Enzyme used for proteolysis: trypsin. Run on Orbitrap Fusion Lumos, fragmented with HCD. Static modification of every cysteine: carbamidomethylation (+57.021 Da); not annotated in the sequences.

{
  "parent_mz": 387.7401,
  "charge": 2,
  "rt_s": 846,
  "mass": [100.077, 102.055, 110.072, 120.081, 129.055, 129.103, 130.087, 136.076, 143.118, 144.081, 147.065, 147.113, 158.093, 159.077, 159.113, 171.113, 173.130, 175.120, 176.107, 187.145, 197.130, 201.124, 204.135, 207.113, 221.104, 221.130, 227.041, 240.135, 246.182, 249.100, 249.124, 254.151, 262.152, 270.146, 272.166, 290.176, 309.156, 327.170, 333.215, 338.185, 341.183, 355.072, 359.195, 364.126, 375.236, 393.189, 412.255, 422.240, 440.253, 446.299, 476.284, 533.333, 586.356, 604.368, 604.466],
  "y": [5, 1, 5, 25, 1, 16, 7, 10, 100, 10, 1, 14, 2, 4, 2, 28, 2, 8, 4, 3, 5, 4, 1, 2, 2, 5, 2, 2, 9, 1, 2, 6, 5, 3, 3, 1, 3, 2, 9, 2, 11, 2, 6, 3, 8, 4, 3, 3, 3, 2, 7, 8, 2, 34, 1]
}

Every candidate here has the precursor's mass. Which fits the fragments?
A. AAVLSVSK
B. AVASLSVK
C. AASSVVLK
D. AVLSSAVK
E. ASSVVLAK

Answer: B

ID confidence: 99%
Ions assigned: y1-H2O at 129.103 | y1-NH3 at 130.087 | a2 at 143.118 | y1 at 147.113 | int. AS at 159.077 | b2 at 171.113 | int. SL-CO at 173.130 | int. SL at 201.124 | y2 at 246.182 | y3 at 333.215 | int. ASLS at 359.195 | y4 at 446.299 | y5 at 533.333 | y6-H2O at 586.356 | y6 at 604.368